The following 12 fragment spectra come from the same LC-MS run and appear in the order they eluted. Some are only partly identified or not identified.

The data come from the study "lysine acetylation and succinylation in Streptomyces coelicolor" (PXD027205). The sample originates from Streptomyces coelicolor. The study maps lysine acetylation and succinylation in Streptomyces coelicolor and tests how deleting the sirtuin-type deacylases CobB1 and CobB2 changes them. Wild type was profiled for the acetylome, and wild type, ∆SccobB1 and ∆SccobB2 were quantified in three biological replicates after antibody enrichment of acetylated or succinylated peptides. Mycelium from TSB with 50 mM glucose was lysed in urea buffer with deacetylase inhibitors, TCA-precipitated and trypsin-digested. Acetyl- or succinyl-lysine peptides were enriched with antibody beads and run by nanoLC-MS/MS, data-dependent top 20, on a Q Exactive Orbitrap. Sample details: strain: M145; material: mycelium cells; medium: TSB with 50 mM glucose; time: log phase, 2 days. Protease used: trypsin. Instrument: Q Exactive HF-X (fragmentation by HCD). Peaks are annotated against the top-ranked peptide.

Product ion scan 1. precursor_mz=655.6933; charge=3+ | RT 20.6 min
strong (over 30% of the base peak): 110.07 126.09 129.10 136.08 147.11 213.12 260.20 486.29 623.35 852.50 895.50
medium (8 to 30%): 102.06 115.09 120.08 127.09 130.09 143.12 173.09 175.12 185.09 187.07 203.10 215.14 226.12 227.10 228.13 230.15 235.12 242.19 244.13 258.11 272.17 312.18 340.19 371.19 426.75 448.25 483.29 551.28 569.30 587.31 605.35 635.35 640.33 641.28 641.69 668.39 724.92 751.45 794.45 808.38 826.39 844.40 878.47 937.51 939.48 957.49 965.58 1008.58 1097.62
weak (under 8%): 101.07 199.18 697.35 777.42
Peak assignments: 102.06 a1; 110.07 Imm-H; 129.10 y1-H2O; 130.09 y1-NH3; 147.11 y1; 187.07 int(GE); 203.10 a2; 215.14 int(IT); 227.10 int(PE); 235.12 int(HP); 242.19 y2-H2O; 244.13 int(DK); 258.11 int(AGE); 260.20 y2; 312.18 y5++; 340.19 int(PEL); 448.25 y7++; 486.29 y4; 569.30 b5-H2O; 587.31 b5; 623.35 y5; 640.33 b6-H2O; 697.35 b7-H2O; 777.42 y6-NH3; 794.45 y6; 826.39 b8-H2O; 844.40 b8; 878.47 y7-NH3; 895.50 y7; 939.48 b9-H2O; 957.49 b9; 1008.58 y8
Top hit: ETDKLAGELITK(+43.01)HPELK (probable, 85%); else other (outside chance, 15%)

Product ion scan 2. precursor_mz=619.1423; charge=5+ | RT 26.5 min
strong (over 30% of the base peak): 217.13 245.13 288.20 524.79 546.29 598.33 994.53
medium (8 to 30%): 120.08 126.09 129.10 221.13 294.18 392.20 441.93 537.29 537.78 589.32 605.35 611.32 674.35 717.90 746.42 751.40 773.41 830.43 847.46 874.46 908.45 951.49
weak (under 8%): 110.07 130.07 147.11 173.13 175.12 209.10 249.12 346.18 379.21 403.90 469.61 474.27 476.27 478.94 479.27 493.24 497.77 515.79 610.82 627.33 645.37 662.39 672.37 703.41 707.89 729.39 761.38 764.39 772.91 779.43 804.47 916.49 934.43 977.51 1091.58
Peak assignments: 110.07 Imm-H; 120.08 Imm-F; 129.10 y1-H2O; 147.11 y1; 209.10 b2; 294.18 y2; 379.21 b4; 403.90 b13+++; 478.94 b15+++; 479.27 b15+++ 13C; 605.35 b13++; 717.90 b15++; 729.39 y13++; 764.39 y14-NH3++; 772.91 y14++; 779.43 y7; 916.49 y8; 994.53 b21-NH3++
Top hit: HAGLKPVVVHGGGPQISAALDK(+43.01)HGIVSEFK (outside chance, 30%); else other (favoured, 70%)

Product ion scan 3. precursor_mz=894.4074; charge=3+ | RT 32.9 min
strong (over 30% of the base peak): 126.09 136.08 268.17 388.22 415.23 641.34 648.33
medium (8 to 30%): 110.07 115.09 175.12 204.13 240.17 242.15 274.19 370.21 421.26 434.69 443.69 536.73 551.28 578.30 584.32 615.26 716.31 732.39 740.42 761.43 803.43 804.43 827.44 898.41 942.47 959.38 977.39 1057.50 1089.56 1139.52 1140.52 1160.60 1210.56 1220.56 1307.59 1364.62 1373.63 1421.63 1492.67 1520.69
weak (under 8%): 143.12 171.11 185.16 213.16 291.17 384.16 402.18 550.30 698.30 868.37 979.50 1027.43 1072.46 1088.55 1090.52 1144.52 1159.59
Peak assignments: 126.09 Imm-K(ac)-NH3; 136.08 Imm-Y; 143.12 Imm-K(ac); 175.12 y1; 242.15 b2; 274.19 y2; 421.26 y3; 536.73 b9-H2O++; 584.32 y4; 615.26 b5; 641.34 y5; 698.30 b6-H2O; 716.31 b6; 740.42 y6; 827.44 y7; 942.47 y8; 959.38 b8-H2O; 977.39 b8; 1057.50 y9; 1072.46 b9-H2O; 1220.56 y10; 1307.59 y11; 1364.62 y12; 1421.63 y13; 1492.67 y14
Top hit: AK(+42.01)EDETC(+57.02)TIVAGGSYDDSVGYFVR (secure, 99%)

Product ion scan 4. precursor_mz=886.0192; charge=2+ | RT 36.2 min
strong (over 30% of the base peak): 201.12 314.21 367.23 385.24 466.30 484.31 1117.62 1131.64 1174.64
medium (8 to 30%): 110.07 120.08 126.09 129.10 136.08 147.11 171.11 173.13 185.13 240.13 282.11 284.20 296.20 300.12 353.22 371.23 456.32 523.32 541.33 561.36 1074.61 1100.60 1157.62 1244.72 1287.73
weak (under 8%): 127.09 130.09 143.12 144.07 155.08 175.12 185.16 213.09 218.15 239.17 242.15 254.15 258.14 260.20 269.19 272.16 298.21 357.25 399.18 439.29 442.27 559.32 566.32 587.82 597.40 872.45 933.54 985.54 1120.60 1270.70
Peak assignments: 127.09 int(GP-CO); 129.10 y1-H2O; 130.09 y1-NH3; 143.12 int(AV-CO); 147.11 y1; 155.08 int(GP); 171.11 int(AV); 173.13 a2; 185.13 int(IA); 201.12 b2; 260.20 y2; 284.20 int(IAV); 296.20 b3-H2O; 298.21 int(LIA); 314.21 b3; 357.25 a4; 367.23 b4-H2O; 385.24 b4; 456.32 y4-H2O; 466.30 b5-H2O; 484.31 b5; 559.32 y11++; 561.36 y5; 587.82 y12++; 597.40 b6; 933.54 y9; 1100.60 y11-NH3; 1117.62 y11; 1157.62 y12-NH3; 1174.64 y12; 1270.70 y13-NH3; 1287.73 y13
Top hit: SLIAVIGPSGSGK(+43.01)STLLK (probable, 90%)

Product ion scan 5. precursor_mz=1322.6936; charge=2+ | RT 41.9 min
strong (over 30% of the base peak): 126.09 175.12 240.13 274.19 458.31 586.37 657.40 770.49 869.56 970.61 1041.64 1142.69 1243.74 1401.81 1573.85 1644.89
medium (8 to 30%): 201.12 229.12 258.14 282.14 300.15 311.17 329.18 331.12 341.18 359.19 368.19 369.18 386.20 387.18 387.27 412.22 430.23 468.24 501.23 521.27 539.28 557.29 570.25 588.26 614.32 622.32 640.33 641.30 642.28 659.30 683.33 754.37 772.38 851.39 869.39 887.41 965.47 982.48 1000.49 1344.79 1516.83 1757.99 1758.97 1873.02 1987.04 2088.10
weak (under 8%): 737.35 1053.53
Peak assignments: 175.12 y1; 201.12 a2; 229.12 b2; 240.13 int(TK(+27.99)-H2O); 258.14 int(TK(+27.99)); 274.19 y2; 282.14 b3-H2O; 300.15 b3; 311.17 int(ATK(+27.99)-H2O); 329.18 int(ATK(+27.99)); 331.12 int(TND); 341.18 int(TK(+27.99)T-H2O); 359.19 int(TK(+27.99)T); 387.27 y3; 430.23 int(ATK(+27.99)T); 458.31 y4; 539.28 b5-H2O; 557.29 b5; 586.37 y5; 640.33 b6-H2O; 657.40 y6; 754.37 b7-H2O; 770.49 y7; 772.38 b7; 869.39 b8-H2O; 869.56 y8; 887.41 b8; 970.61 y9; 982.48 b9-H2O; 1000.49 b9; 1041.64 y10; 1053.53 b10-H2O; 1142.69 y11; 1243.74 y12; 1344.79 y13; 1401.81 y14; 1516.83 y15; 1573.85 y16; 1644.89 y17; 1757.99 y18; 1873.02 y19; 1987.04 y20; 2088.10 y21
Top hit: EVATK(+27.99)TNDIAGDGTTTATVLAQALVR (probable, 90%)

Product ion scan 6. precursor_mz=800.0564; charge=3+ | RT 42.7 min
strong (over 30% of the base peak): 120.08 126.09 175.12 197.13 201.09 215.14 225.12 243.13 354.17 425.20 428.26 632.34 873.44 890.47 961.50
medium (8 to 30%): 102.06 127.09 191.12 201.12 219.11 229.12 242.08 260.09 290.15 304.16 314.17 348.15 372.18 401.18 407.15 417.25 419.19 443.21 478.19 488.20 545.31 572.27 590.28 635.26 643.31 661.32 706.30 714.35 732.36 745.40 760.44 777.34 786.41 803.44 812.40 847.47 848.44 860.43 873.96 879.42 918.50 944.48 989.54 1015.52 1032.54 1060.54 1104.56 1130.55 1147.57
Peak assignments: 102.06 a1; 120.08 Imm-F; 175.12 y1; 191.12 int(AF-CO); 201.09 int(EA); 201.12 int(DL-CO); 215.14 a2; 219.11 int(AF); 225.12 b2-H2O; 229.12 int(DL); 242.08 int(GSD-H2O); 243.13 b2; 260.09 int(GSD); 290.15 int(AFA); 304.16 y2; 314.17 int(LEA); 348.15 int(EAF); 354.17 b3-H2O; 372.18 b3; 417.25 y3; 419.19 int(EAFA); 425.20 b4-H2O; 443.21 b4; 572.27 b5-H2O; 590.28 b5; 632.34 y5; 643.31 b6-H2O; 661.32 b6; 714.35 b7-H2O; 732.36 b7; 786.41 y6-NH3; 803.44 y6; 873.44 y7-NH3; 879.42 b8; 890.47 y7; 944.48 y8-NH3; 961.50 y8; 1015.52 y9-NH3; 1032.54 y9; 1130.55 y10-NH3; 1147.57 y10
Top hit: ELEAFAAFGSDLDAASK(+43.01)SQLER (probable, 90%)

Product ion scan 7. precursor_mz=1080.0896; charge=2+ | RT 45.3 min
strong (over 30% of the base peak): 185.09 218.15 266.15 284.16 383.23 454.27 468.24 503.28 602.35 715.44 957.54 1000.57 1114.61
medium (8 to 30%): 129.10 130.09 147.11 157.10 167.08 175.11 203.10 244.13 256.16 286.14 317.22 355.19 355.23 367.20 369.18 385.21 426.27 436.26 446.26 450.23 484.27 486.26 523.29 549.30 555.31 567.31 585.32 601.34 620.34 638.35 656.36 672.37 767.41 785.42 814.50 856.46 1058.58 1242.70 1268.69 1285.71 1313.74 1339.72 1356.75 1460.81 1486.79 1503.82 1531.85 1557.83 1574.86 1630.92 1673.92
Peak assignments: 129.10 y1-H2O; 130.09 y1-NH3; 147.11 y1; 157.10 int(VG); 175.11 a2; 185.09 b2-H2O; 203.10 b2; 218.15 y2; 266.15 int(PSV-H2O); 284.16 int(PSV); 286.14 int(TPS); 317.22 y3; 369.18 b4-H2O; 383.23 int(PSVV); 385.21 int(TPSV); 446.26 y4; 454.27 int(PSVVA); 468.24 b5-H2O; 486.26 b5; 503.28 y5; 523.29 b10++; 567.31 b6-H2O; 585.32 b6; 601.34 int(PSVVAF); 602.35 y6; 638.35 b7-H2O; 656.36 b7; 715.44 y7; 785.42 b8-H2O; 814.50 y8; 856.46 b9-H2O; 1000.57 y10; 1114.61 y11; 1268.69 y12-NH3; 1285.71 y12; 1339.72 y13-NH3; 1356.75 y13; 1486.79 y14-NH3; 1503.82 y14; 1557.83 b15; 1574.86 y15; 1673.92 y16
Top hit: TTPSVVAFAK(+43.01)NGEVLVGEVAK (probable, 90%)

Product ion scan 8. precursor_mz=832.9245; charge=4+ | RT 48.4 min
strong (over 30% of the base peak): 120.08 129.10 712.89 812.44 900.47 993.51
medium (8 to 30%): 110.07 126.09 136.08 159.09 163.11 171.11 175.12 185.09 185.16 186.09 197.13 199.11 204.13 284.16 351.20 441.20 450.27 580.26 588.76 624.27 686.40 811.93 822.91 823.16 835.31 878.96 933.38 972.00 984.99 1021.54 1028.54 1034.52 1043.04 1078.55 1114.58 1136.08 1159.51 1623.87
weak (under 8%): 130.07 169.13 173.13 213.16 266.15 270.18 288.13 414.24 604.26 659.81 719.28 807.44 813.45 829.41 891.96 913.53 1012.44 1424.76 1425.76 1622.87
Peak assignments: 110.07 Imm-H; 120.08 Imm-F; 126.09 Imm-K(ac)-NH3; 129.10 y1-H2O; 159.09 Imm-W; 186.09 b2; 204.13 y2; 351.20 y3; 450.27 y4; 686.40 y6; 712.89 y12++; 811.93 y14++; 812.44 y14++ 13C; 913.53 y8; 993.51 b28+++; 1012.44 b11; 1028.54 y9; 1159.51 b12; 1424.76 y12; 1425.76 y12 13C; 1622.87 y14; 1623.87 y14 13C
Top hit: ANAGPNTNGSQFFVTTVPTPWLDGK(+42.01)HVVFGK (probable, 90%)

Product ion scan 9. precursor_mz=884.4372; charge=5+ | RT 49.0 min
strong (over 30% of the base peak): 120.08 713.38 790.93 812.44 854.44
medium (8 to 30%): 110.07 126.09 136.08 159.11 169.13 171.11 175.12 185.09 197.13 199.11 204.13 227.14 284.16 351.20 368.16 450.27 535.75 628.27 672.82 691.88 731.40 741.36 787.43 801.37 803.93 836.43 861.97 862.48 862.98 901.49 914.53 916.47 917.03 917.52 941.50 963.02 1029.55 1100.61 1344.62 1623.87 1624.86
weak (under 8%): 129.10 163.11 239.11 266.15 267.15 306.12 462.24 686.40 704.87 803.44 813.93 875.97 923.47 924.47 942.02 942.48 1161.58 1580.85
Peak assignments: 110.07 Imm-H; 120.08 Imm-F; 126.09 Imm-K(ac)-NH3; 129.10 y1-H2O; 136.08 Imm-Y; 204.13 y2; 239.11 b2; 351.20 y3; 368.16 b3; 450.27 y4; 462.24 b8-H2O++; 535.75 b9-H2O++; 628.27 b5; 672.82 b12++; 686.40 y6; 741.36 b6; 836.43 b7-H2O; 854.44 b7; 1344.62 b12
Top hit: HTEPYLLSM(+15.99)ANAGPNTN(+0.98)GSQFFVTTVPTPWLDGK(+42.01)HVVFGK with an M+1 precursor (favoured, 70%); else HTEPYLLSM(+15.99)ANAGPN(+0.98)TNGSQFFVTTVPTPWLDGK(+42.01)HVVFGK with an M+1 precursor (outside chance, 15%); else other (outside chance, 15%)

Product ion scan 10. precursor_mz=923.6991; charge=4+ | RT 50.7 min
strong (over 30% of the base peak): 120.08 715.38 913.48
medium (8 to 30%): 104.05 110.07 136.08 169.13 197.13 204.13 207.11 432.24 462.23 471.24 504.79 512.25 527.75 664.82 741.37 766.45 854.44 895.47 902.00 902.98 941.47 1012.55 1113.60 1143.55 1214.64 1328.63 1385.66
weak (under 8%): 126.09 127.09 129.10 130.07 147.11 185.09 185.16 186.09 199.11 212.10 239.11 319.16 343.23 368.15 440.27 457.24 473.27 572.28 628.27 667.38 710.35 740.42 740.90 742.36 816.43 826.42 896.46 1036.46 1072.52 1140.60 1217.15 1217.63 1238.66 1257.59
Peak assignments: 104.05 Imm-M; 110.07 Imm-H; 120.08 Imm-F; 129.10 y1-H2O; 136.08 Imm-Y; 147.11 y1; 169.13 int(VP-CO); 186.09 int(AN); 197.13 int(VP); 199.11 int(PT); 204.13 y2; 212.10 int(PN); 239.11 b2; 319.16 y3; 368.15 b3; 432.24 y4; 457.24 y8++; 462.23 b8-H2O++; 471.24 b8++; 512.25 int(PWLD); 527.75 b9-H2O++; 572.28 b10++; 628.27 b5; 664.82 b12++; 710.35 int(PTPWLD); 715.38 y6; 816.43 y7; 854.44 b7; 895.47 y8-H2O; 896.46 y8-NH3; 902.98 y16-H2O++; 913.48 y8; 941.47 b8; 1012.55 y9; 1072.52 b9; 1113.60 y10; 1143.55 b10; 1214.64 y11; 1257.59 b11; 1328.63 b12; 1385.66 b13
Top hit: HTEPYLLSMANAGPNTN(+0.98)GSQFFVTTVPTPWLDGK (favoured, 70%); else HTEPYLLSMANAGPN(+0.98)TNGSQFFVTTVPTPWLDGK (outside chance, 15%); else other (outside chance, 15%)

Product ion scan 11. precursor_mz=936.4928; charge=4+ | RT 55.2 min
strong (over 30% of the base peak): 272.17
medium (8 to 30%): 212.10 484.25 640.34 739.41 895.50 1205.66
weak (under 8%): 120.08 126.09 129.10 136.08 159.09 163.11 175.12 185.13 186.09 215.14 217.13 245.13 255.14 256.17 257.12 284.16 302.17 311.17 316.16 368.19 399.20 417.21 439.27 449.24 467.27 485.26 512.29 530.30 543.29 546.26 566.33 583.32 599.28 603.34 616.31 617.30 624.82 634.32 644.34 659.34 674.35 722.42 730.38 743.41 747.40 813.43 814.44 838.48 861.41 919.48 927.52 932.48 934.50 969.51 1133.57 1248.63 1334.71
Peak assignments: 120.08 Imm-F; 136.08 Imm-Y; 175.12 y1; 185.13 int(AL); 186.09 int(NA); 212.10 int(PN); 215.14 int(TL); 217.13 int(PF-CO); 245.13 int(PF); 255.14 y2-NH3; 256.17 int(LAA); 257.12 int(AAN); 272.17 y2; 284.16 b3-H2O; 302.17 b3; 311.17 int(PNV); 316.16 int(PFA); 368.19 int(PNVG); 417.21 int(PFAT); 449.24 b4; 484.25 y4; 530.30 int(PFATI); 546.26 b5-NH3; 566.33 int(PNVGVV); 583.32 y5; 603.34 y12++; 616.31 b6-H2O; 617.30 b6-NH3; 624.82 b11++; 634.32 b6; 640.34 y6; 659.34 y13-NH3++; 674.35 b12++; 730.38 b7-NH3; 739.41 y7; 747.40 b7; 838.48 y8; 895.50 y9; 1205.66 y12; 1248.63 b11; 1334.71 y13
Top hit: STLFNALTK(+43.01)NDVLAANYPFATIEPNVGVVGVPDPR (probable, 85%); else other (outside chance, 15%)

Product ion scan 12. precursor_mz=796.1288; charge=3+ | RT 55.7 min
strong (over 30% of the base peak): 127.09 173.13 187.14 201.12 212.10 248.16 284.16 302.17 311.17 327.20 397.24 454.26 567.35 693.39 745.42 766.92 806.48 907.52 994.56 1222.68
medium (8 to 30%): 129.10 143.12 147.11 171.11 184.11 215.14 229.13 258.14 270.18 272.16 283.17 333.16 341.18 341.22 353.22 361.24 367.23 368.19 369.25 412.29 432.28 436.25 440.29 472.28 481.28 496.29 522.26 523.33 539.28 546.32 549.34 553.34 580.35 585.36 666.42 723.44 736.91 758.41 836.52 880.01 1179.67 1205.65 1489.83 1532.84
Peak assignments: 129.10 y1-H2O; 143.12 int(IG-CO); 147.11 y1; 171.11 int(IG); 173.13 a2; 184.11 int(PN-CO); 187.14 int(LT-CO); 201.12 b2; 212.10 int(PN); 215.14 int(LT); 229.13 int(GK(+43.01)); 248.16 y2; 270.18 int(GIV); 272.16 int(TIG); 284.16 b3-H2O; 302.17 b3; 311.17 int(PNV); 327.20 int(GIVG); 333.16 int(FNA); 361.24 y3; 367.23 int(VGLP); 368.19 int(PNVG); 397.24 b4-H2O; 432.28 y4; 454.26 y8++; 472.28 b5; 546.32 y5; 567.35 b6-H2O; 585.36 b6; 666.42 b7-H2O; 693.39 y6; 723.44 b8-H2O; 758.41 y14-NH3++; 766.92 y14++; 806.48 y7; 836.52 b9-H2O; 907.52 y8; 994.56 y9; 1205.65 y11-NH3; 1222.68 y11; 1532.84 y14
Top hit: SLTIGIVGLPNVGK(+43.01)STLFNALTK (probable, 90%)